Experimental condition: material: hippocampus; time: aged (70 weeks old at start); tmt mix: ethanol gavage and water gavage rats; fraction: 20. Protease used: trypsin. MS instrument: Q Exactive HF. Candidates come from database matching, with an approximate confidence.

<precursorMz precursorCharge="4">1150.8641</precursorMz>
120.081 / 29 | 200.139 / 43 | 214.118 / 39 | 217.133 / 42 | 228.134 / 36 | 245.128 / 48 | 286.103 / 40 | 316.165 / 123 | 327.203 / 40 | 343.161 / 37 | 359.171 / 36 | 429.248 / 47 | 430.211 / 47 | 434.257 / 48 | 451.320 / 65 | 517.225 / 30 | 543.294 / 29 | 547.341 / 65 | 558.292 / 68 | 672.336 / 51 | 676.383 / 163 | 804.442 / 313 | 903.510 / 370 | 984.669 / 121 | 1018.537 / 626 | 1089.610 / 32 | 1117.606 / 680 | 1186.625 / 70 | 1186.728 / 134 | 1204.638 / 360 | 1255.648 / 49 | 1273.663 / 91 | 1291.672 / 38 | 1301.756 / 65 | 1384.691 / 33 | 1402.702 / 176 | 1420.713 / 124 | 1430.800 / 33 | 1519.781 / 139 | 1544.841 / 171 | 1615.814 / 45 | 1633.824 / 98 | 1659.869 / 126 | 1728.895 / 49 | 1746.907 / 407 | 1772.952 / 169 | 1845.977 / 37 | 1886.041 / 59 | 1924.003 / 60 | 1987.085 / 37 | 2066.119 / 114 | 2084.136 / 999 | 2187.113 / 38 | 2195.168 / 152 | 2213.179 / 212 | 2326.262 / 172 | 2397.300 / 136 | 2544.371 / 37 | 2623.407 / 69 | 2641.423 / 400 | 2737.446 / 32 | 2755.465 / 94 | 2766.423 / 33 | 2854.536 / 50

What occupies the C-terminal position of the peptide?
K = lysine.

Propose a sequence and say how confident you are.
(tmtpro)-ELEQVDVSSEVNIVNPFALEPTILDNEDSDTK(tmtpro)K(tmtpro) [very strong]

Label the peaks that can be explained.
120.08: Imm-F, 200.14: QV-CO internal, 214.12: VN internal, 217.13: PF-CO internal, 228.13: QV internal, 245.13: PF internal, 316.17: PFA internal, 327.20: VNI internal, 343.16: QVD internal, 359.17: NPF internal, 429.25: PFAL internal, 430.21: NPFA internal, 434.26: b1, 451.32: y1, 547.34: b2, 558.29: PFALE internal, 676.38: b3, 804.44: b4, 903.51: b5, 984.67: y3, 1018.54: b6, 1089.61: a7, 1117.61: b7, 1186.63: b8-H2O, 1186.73: y5, 1204.64: b8, 1273.66: b9-H2O, 1291.67: b9, 1301.76: y6, 1402.70: b10-H2O, 1420.71: b10, 1430.80: y7, 1519.78: b11, 1544.84: y8, 1615.81: b12-H2O, 1633.82: b12, 1659.87: y9, 1728.90: b13-H2O, 1746.91: b13, 1772.95: y10, 1845.98: b14, 1886.04: y11, 1987.09: y12, 2066.12: y13-H2O, 2084.14: y13, 2187.11: b17-NH3, 2195.17: y14-H2O, 2213.18: y14, 2326.26: y15, 2397.30: y16, 2544.37: y17, 2623.41: y18-H2O, 2641.42: y18, 2737.45: y19-H2O, 2755.47: y19, 2854.54: y20